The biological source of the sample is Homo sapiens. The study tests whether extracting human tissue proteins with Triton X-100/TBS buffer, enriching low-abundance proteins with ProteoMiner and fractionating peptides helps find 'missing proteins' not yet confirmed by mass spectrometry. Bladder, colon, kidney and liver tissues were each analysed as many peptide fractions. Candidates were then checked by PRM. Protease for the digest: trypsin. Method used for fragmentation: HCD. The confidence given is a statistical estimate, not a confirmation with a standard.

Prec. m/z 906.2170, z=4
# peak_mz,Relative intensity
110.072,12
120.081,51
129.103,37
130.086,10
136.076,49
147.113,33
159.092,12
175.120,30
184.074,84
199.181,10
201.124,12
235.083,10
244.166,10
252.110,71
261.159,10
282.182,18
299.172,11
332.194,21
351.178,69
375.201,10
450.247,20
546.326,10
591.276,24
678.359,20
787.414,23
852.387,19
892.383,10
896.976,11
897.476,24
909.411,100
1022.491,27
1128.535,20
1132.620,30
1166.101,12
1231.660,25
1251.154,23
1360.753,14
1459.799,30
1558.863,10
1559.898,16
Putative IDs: {"ANLEAFTVDKDITLTNDKPATAIGVIGNFTDAER as its M+1 isotope": "uncertain, 50%", "ANLEAFTVDKDITLTN(+0.98)DKPATAIGVIGNFTDAER": "outside chance, 10%", "other": "uncertain, 40%"}
A deamidated peptide is hard to tell from a heavier isotope of the unmodified one.
Ions assigned (first sequence): 120.081 Imm-F | 175.120 y1+ | 299.172 b3+ | 375.201 y3+ | 591.276 y5+ | 852.387 y7+ | 892.383 y8-NH3+ | 909.411 y8+ | 1022.491 y9+